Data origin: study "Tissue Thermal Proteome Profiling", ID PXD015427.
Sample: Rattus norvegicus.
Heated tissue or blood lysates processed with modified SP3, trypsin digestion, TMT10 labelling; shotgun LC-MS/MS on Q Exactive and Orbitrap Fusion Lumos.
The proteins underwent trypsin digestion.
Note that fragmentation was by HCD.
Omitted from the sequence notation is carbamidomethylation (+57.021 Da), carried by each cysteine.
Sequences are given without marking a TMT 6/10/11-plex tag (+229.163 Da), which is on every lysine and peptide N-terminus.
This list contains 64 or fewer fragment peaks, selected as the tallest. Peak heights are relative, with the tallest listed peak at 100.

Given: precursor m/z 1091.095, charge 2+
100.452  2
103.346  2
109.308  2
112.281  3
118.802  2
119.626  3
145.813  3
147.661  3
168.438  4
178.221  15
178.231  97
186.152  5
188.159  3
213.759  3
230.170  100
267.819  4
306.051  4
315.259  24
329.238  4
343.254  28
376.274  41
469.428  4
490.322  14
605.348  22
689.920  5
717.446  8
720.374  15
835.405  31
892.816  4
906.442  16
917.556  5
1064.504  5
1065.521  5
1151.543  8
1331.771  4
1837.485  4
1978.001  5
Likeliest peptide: LFDDDATGSISLNNIK - 99%
Mods: only the fixed ones
Monoisotopic mass: 2180.1731 Da
Intensity explained: 62%
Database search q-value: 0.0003
Annotated peaks: y1 +K (376.274), y4 +NNI (717.446), y6 +SL (917.556), b1 +L (343.254), b2 +F (490.322), b3 +D (605.348), b4 +D (720.374), b5 +D (835.405), b6 +A (906.442), b8 +TG (1064.504), b9 +S (1151.543), a1 (315.259), whole tag (230.170)